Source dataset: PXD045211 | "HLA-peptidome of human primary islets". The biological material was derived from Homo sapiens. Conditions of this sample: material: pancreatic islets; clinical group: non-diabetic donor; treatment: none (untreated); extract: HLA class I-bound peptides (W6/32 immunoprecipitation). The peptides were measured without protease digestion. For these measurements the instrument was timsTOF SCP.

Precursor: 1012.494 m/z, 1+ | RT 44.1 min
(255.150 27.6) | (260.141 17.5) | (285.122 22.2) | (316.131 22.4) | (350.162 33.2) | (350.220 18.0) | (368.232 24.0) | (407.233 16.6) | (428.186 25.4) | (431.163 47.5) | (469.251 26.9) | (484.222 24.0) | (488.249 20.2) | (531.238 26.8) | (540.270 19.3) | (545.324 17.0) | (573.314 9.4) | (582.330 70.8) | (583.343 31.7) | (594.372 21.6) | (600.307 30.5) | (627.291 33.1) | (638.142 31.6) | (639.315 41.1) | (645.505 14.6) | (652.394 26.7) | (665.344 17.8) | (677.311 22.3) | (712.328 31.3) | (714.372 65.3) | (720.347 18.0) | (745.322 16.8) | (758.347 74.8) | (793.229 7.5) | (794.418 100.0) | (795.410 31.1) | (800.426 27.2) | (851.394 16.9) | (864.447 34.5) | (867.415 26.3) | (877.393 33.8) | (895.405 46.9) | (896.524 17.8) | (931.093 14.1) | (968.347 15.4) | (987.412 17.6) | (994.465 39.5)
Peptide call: SMPDVDLHV
Match probability: 0.99
PTMs: none
Formula: C43H69N11O15S
Calculated mass: 1011.4695 Da
Backbone bonds with an ion: 6 of 8
Protein match: Neuroblast differentiation-associated protein AHNAK (AHNAK, Q09666)
Order not shown by the fragments: S1-M2, V5-D6
Peak labels: 794.42 y7; 758.35 b7; 582.33 y5; 431.16 b4; 895.41 b8; 994.47 precursor-H2O; 877.39 b8-H2O; 583.34 y5 iso1; 795.41 y7 iso1; 255.15 y2; 867.42 a8; 368.23 y3; 316.13 b3; 540.27 internal PDVDL; 350.22 y3-H2O